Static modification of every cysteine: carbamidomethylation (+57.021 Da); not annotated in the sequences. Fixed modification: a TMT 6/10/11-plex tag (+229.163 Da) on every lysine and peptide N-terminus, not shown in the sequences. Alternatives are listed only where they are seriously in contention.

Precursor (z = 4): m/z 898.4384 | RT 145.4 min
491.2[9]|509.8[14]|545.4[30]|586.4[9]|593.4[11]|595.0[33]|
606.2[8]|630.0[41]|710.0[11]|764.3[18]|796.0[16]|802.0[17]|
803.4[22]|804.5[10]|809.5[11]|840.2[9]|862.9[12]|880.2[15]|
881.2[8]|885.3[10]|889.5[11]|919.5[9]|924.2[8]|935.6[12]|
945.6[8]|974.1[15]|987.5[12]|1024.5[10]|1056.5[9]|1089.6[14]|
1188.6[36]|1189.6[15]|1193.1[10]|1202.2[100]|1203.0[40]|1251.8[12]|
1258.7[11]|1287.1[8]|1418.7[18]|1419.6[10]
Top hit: YTVPLPSPVQDSENLSGESGTFYEGTDDK
Reliability: 90%
Other contenders: none found
Formula: C152[13C]8H242N34[15N]2O57
Precursor error: -3.0 ppm
Share of listed intensity explained: 16%
Bond coverage: 8 of 28
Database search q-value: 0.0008
Protein match: Microtubule-associated protein 2 (MAP2, P11137)
Protein's organism: Homo sapiens
Measured neutral mass: 3589.724 Da
Order not fixed by the main ion series: Y1-V3, P4-L5, P6-S7, P8-L15, S16-F22, Y23-E24, G25-T26, D28-K29
Labelled peaks: {"491.2": "y2", "593.4": "b3", "606.2": "y3", "764.3": "y5", "803.4": "b5", "804.5": "b5 isotope", "935.6": "b15++", "987.5": "b7", "1056.5": "y7"}

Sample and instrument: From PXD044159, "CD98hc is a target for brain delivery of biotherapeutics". Sampled organism(s): Homo sapiens. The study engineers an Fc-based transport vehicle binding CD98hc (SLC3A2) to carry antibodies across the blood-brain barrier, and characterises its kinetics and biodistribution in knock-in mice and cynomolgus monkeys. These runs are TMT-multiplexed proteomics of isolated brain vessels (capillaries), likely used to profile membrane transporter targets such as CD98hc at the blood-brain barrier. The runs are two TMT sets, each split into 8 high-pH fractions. Protease used: trypsin. Fragmentation: CID; instrument: Orbitrap Fusion. Fragments were measured at unit resolution, so match them within 0.5 m/z.